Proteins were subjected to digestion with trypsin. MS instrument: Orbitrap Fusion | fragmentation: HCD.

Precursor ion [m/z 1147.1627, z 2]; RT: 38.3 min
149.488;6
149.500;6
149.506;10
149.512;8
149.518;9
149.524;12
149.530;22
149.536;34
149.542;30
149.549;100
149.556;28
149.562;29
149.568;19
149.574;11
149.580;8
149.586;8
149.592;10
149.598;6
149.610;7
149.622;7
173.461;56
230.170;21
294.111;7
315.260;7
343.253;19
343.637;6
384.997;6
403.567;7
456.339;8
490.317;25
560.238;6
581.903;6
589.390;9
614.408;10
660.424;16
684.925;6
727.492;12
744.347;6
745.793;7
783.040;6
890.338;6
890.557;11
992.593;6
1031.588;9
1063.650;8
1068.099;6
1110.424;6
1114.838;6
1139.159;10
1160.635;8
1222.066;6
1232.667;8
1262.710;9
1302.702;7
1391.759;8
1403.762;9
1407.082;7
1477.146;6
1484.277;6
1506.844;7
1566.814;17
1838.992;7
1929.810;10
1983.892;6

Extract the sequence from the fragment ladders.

With a charge of 2+, the precursor at m/z 1147.1627 amounts to 2292.311 Da as a neutral molecule.

Beginning at water plus a proton (19.018), read the y ions from the C-terminus:
y 490.317: +471.299 = possibly K(+229.16) + N
y 589.390: +99.073 = V
y 660.424: +71.034 = A
y 1031.588: +371.164 = a gap, left open
y 1160.635: +129.047 = E
y 1302.702: +142.067 = possibly A + A
y 1403.762: +101.060 = T
y 1566.814: +163.052 = Y
Spacing between the final y ion and MH+: 726.50 = a gap, left open

The b series is read from the N-terminus and starts from a proton (1.007):
b1 343.253: +342.246 = L/I with the terminal +229.16
b2 456.339: +113.086 = L/I
b4 614.408: +158.069 = possibly A + S, or G + T
b5 727.492: +113.084 = L/I
b6 890.557: +163.065 = Y
b 1262.710: +372.153 = possibly W + W
b 1391.759: +129.049 = E

b 1391.759 plus y 660.424 differs from the neutral mass plus two protons by 242.14 = possibly E + L/I

Partial sequence: (tmt)-LL{158.069}LYT{142.067}EE{242.14}AV{471.299}. Read L as L or I.

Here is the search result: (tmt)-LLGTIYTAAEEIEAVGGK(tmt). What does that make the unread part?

158.069: GT, 158.069 by calculation
142.067: AA, 142.074 by calculation
242.14: IE, 242.127 by calculation
471.299: GGK(tmt), 471.301 by calculation
Peptide mass: 2292.298 Da (calculated).

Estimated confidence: 0.90
Assignments:
whole tag: 230.170
a1: 315.260
b1: 343.253
b2: 456.339
y3: 490.317
y4: 589.390
b4: 614.408
y5: 660.424
b5: 727.492
b6: 890.557
y8: 1031.588
y9: 1160.635
b10: 1262.710
y11: 1302.702
b11: 1391.759
y12: 1403.762
y13: 1566.814